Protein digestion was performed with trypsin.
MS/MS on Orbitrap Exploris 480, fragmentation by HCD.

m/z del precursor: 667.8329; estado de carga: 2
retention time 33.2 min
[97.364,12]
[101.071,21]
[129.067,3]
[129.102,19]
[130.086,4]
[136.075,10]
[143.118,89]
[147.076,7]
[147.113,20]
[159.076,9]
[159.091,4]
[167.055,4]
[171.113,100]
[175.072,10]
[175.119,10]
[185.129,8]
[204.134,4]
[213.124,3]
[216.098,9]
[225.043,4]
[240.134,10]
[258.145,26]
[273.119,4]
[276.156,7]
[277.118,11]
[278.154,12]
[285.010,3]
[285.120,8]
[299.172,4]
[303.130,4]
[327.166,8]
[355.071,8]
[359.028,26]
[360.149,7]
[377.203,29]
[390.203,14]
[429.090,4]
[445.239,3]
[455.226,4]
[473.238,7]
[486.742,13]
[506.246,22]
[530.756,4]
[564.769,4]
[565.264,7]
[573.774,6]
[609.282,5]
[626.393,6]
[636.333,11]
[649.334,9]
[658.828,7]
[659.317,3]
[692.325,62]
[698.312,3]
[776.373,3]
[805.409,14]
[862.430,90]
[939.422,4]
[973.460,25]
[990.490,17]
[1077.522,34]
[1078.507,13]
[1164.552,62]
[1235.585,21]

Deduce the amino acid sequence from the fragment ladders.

The precursor appears at m/z 667.8329 with charge 2+; its neutral mass is 1333.651 Da.

y ions, from the C-terminus, starting at water plus a proton (19.018):
y1 147.113: +128.095 = K
y2 276.156: +129.043 = E
y3 377.203: +101.047 = T
y4 506.246: +129.043 = E
y5 692.325: +186.079 = W
y6 805.409: +113.084 = L/I
y7 862.430: +57.021 = G
y8 990.490: +128.060 = Q
y9 1077.522: +87.032 = S
y10 1164.552: +87.030 = S
y11 1235.585: +71.033 = A
From the end of the y ladder to the whole peptide (MH+): 99.07 = V

b ladder, read from the N-terminal end, beginning with a proton (1.007):
b2 171.113: +170.106 = tentatively A + V, or G + L/I, order unknown
b3 258.145: +87.032 = S
b5 473.238: +215.093 = tentatively N + T, or Q + S, order unknown

Answer: the peptide is VASSQGIWETEK, with calculated mass 1333.651 Da. These steps cannot tell L from I.

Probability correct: 99%
Labelled peaks: 171.11 is b_2, 862.43 is y_7, 143.12 is a_2, 1164.55 is y_10, 692.33 is y_5, 1077.52 is y_9, 377.20 is y_3, 258.15 is b_3, 973.46 is y_8-NH3, 506.25 is y_4, 101.07 is Q immonium, 1235.59 is y_11, 147.11 is y_1, 129.10 is y_1-H2O, 990.49 is y_8, 805.41 is y_6, 486.74 is y_8-H2O²⁺, 175.07 is internal SS, 240.13 is b_3-H2O, 159.08 is internal AS, 216.10 is internal SQ, 285.12 is internal SSQ-H2O, 327.17 is b_4-H2O, 360.15 is internal SSQG, 658.83 is prec-H2O²⁺, 147.08 is internal SS-CO, 473.24 is b_5, 276.16 is y_2, 573.77 is y_10-H2O²⁺, 455.23 is b_5-H2O, 299.17 is internal QGI, 159.09 is W immonium, 130.09 is y_1-NH3, 303.13 is internal SSQ, 530.76 is y_9-NH3²⁺, 273.12 is internal SQG, 659.32 is prec-NH3²⁺, 445.24 is a_5